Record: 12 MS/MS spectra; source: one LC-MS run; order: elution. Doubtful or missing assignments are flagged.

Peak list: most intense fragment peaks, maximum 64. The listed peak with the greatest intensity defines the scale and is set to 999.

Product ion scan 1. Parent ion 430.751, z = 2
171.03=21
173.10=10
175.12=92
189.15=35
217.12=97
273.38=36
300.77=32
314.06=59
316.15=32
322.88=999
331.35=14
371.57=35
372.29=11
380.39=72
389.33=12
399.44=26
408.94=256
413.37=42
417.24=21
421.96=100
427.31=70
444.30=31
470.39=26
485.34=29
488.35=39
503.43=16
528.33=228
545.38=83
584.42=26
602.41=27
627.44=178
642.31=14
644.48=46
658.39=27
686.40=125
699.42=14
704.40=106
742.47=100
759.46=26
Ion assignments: 175.12 y(1), 444.30 y(3), 545.38 y(4), 273.38 y(4) 2+, 644.48 y(5), 322.88 y(5) 2+, 759.46 y(6), 380.39 y(6) 2+, 217.12 b(2), 316.15 b(3), 417.24 b(4), 686.40 b(6), 427.31 y(3)-NH3, 528.33 y(4)-NH3, 627.44 y(5)-NH3, 742.47 y(6)-NH3, 189.15 a(2), 658.39 a(6), 421.96 prec-H2O 2+
Proposed sequence: TDVTLRR
ID confidence: highly likely

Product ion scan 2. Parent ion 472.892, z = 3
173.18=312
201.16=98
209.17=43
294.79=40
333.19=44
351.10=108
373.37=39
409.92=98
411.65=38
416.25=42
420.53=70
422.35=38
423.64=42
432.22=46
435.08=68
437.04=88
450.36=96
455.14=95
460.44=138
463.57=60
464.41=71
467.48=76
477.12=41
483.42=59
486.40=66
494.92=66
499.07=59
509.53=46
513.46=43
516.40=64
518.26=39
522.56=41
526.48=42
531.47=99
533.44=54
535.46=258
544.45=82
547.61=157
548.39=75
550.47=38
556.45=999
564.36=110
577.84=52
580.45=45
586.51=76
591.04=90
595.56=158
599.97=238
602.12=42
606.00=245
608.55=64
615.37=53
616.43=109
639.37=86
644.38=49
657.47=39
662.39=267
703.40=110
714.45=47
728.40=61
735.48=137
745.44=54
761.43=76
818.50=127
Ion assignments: 351.10 y(7) 2+, 437.04 y(9) 2+, 580.45 y(13) 2+, 173.18 b(4) 2+, 615.37 b(8), 556.45 b(13) 2+
Proposed sequence: GAESAAGATDPSPTGK
ID confidence: about even

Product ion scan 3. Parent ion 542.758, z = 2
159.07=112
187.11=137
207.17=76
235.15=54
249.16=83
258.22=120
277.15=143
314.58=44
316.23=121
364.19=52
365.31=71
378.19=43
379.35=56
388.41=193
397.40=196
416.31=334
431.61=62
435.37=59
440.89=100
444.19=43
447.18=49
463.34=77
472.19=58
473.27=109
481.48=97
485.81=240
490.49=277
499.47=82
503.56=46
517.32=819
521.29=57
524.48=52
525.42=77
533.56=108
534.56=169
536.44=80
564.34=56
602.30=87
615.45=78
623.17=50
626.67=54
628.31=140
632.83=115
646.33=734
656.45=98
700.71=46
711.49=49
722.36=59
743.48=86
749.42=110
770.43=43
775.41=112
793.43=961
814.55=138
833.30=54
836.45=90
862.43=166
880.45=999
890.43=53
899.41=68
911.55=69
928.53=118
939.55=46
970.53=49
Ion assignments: no assignments
Proposed sequence: unassigned

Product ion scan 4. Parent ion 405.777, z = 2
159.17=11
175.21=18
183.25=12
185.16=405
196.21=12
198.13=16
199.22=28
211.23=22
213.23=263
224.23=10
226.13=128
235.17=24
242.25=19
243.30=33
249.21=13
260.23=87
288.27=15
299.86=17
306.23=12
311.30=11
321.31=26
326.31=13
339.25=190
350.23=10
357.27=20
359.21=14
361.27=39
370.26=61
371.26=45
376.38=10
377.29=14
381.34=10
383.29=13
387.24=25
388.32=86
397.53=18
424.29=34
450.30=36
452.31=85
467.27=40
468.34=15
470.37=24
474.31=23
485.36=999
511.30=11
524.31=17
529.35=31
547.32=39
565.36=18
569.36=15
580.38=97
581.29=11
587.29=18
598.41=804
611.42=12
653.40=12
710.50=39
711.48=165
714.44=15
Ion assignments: 260.23 y(2), 388.32 y(3), 485.36 y(4), 598.41 y(5), 711.48 y(6), 213.23 b(2), 370.26 y(3)-H2O, 580.38 y(5)-H2O, 185.16 a(2), 581.29 y(5)-H2O iso1
Proposed sequence: VIIPQLK
ID confidence: highly likely

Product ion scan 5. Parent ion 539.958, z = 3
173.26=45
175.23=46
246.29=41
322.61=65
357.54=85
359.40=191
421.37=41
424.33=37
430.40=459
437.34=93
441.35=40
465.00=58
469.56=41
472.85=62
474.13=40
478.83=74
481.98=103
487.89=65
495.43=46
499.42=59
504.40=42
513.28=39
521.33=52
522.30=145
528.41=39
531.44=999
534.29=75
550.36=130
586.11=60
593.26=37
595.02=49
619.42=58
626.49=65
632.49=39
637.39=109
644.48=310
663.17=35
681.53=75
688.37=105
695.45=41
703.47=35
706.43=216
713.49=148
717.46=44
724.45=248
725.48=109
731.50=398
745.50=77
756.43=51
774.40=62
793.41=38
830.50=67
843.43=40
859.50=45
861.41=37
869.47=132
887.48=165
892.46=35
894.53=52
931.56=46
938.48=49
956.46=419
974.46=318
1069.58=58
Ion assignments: no assignments
Proposed sequence: not identified

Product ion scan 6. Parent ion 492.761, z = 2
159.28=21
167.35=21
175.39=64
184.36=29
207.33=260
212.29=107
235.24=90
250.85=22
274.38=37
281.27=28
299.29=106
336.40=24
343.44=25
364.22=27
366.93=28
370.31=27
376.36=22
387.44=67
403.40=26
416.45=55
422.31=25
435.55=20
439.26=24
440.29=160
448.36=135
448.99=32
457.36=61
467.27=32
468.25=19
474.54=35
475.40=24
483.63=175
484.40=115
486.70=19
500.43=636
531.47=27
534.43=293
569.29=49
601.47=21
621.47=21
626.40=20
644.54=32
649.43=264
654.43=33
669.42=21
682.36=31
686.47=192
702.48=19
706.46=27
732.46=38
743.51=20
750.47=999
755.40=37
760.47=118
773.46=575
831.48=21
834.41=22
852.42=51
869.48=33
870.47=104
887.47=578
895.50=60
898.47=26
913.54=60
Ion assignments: 274.38 y(2), 387.44 y(3), 534.43 y(4), 649.43 y(5), 750.47 y(6), 913.54 y(7), 457.36 y(7) 2+, 235.24 b(2), 370.31 y(3)-NH3, 732.46 y(6)-H2O, 895.50 y(7)-H2O, 448.36 y(7)-H2O 2+, 207.33 a(2), 483.63 prec-H2O 2+
Proposed sequence: AYTDFLVR
ID confidence: almost certain

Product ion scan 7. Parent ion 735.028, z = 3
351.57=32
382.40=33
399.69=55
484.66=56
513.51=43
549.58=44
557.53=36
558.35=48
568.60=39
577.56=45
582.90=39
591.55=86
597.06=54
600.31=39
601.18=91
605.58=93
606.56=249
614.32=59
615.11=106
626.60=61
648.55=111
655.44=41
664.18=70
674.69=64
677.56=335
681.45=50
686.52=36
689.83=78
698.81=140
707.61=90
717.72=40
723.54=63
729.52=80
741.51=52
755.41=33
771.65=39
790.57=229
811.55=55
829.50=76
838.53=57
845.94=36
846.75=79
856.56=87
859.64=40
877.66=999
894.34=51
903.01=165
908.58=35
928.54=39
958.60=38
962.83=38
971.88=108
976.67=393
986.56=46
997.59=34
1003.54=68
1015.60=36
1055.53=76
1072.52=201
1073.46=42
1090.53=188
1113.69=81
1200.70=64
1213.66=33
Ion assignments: no assignments
Proposed sequence: not identified

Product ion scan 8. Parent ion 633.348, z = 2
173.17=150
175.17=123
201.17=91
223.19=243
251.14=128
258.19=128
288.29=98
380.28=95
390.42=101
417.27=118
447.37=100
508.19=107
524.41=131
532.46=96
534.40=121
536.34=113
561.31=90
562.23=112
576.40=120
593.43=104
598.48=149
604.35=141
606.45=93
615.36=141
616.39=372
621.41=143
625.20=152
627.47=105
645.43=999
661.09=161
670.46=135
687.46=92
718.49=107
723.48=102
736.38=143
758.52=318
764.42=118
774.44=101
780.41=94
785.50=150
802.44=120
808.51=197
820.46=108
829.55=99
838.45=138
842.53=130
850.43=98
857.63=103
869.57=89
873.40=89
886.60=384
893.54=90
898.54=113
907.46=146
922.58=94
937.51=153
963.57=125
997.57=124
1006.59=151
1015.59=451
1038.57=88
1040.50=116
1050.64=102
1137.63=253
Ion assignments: 175.17 y(1), 288.29 y(2), 645.43 y(5), 758.52 y(6), 886.60 y(7), 1015.59 y(8), 251.14 b(2), 508.19 b(4), 621.41 b(5), 718.49 b(6), 417.27 y(3)-H2O, 869.57 y(7)-NH3, 997.57 y(8)-H2O, 604.35 b(5)-NH3, 223.19 a(2)
Proposed sequence: SYEQLPLFLR
ID confidence: almost certain

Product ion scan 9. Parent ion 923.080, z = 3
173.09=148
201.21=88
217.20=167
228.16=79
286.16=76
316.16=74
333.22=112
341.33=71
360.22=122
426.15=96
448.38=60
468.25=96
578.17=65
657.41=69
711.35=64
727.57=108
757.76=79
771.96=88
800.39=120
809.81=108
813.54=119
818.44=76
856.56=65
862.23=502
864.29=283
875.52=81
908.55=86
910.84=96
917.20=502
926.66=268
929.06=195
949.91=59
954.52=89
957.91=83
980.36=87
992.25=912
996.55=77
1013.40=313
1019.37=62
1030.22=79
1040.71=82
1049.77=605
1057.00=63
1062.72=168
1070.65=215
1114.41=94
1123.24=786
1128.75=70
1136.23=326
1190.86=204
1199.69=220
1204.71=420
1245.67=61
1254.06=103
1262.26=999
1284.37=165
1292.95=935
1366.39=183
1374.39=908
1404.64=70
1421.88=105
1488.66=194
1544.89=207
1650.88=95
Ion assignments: 333.22 y(3), 448.38 y(4), 1421.88 y(12), 711.35 y(12) 2+, 818.44 y(14) 2+, 862.23 y(15) 2+, 926.66 y(16) 2+, 992.25 y(17) 2+, 1049.77 y(18) 2+, 1123.24 y(19) 2+, 1204.71 y(20) 2+, 1262.26 y(21) 2+, 360.22 b(3), 910.84 b(15) 2+, 316.16 y(3)-NH3, 1404.64 y(12)-NH3, 1040.71 y(18)-H2O 2+, 217.20 a(2), 980.36 b(16)-NH3 2+ or b(16)-H2O 2+, 917.20 prec-H2O 3+
Proposed sequence: MLDYFDMESTLSEEERMLVDSAR
ID confidence: almost certain

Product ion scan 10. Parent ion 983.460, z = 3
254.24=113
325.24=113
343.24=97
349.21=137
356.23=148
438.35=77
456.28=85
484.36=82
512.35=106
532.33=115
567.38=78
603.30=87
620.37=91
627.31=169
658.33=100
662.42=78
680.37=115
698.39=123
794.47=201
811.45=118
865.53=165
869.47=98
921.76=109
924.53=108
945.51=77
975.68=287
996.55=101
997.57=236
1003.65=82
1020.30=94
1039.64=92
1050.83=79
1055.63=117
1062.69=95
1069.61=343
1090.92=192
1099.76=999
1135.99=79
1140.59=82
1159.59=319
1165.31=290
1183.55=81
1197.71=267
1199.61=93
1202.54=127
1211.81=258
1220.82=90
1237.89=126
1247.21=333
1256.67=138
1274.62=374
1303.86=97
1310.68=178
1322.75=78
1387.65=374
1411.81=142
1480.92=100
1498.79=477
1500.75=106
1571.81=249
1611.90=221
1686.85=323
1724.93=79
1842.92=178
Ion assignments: 794.47 y(7), 865.53 y(8), 996.55 y(9), 1159.59 y(10), 1274.62 y(11), 1387.65 y(12), 1500.75 y(13), 1571.81 y(14), 1686.85 y(15), 1842.92 y(17), 658.33 y(18) 3+, 1050.83 y(19) 2+, 1099.76 y(20) 2+, 1165.31 y(21) 2+, 620.37 b(6), 1256.67 y(11)-H2O, 254.24 b(3)-H2O, 532.33 b(5)-NH3, 603.30 b(6)-NH3, 680.37 b(13)-H2O 2+
Proposed sequence: ASIYNAMPEEGVDALIDYMAGFEKEKG
ID confidence: almost certain

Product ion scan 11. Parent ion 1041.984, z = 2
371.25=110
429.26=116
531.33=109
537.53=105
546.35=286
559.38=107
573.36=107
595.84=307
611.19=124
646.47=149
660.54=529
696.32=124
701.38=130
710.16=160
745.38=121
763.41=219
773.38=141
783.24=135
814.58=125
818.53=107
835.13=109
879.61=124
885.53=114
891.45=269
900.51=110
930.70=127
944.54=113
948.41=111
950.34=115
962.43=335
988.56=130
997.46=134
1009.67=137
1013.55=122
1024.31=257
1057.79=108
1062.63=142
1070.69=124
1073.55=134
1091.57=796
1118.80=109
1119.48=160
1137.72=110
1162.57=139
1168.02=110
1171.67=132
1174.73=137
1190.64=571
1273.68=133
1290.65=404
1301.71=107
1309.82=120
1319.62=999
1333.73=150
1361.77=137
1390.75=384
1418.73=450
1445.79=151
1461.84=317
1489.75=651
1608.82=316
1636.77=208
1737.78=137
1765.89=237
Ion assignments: 1013.55 y(18) 2+, 763.41 b(7), 891.45 b(8), 962.43 b(9), 1091.57 b(10), 546.35 b(10) 2+, 1190.64 b(11), 595.84 b(11) 2+, 1319.62 b(12), 660.54 b(12) 2+, 1418.73 b(13), 1489.75 b(14), 1636.77 b(15), 1765.89 b(16), 429.26 y(4)-H2O, 745.38 b(7)-H2O, 944.54 b(9)-H2O, 1073.55 b(10)-H2O, 1301.71 b(12)-H2O, 1162.57 a(11), 1390.75 a(13), 1608.82 a(15)
Proposed sequence: GAADREYQAEVEVAFELEG
ID confidence: almost certain

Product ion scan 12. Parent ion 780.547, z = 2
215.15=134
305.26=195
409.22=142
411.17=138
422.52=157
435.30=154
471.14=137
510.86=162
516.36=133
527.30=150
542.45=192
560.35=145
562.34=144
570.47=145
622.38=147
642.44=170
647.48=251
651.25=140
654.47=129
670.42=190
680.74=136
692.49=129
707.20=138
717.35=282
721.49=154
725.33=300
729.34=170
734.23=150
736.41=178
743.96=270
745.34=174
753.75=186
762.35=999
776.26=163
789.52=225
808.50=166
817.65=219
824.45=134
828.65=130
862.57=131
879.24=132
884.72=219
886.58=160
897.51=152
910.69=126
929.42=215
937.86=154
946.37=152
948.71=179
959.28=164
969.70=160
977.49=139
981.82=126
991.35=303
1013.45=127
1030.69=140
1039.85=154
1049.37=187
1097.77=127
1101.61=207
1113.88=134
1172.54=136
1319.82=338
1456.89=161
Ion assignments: no assignments
Proposed sequence: no confident match

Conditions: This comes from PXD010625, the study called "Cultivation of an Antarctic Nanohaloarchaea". Recorded for this sample: run type: fraction series; organism: Candidatus Nanohaloarchaeum antarcticus with Halorubrum lacusprofundi (enrichment co-culture); material: cells (whole cell protein extract); extract: SDS-PAGE gel slice, in-gel trypsin digest; fraction: gel slice below 52 kDa. Proteins were cut into peptides with trypsin. Spectra from Orbitrap Fusion Lumos. Expect fragment mass errors of up to 0.5 m/z.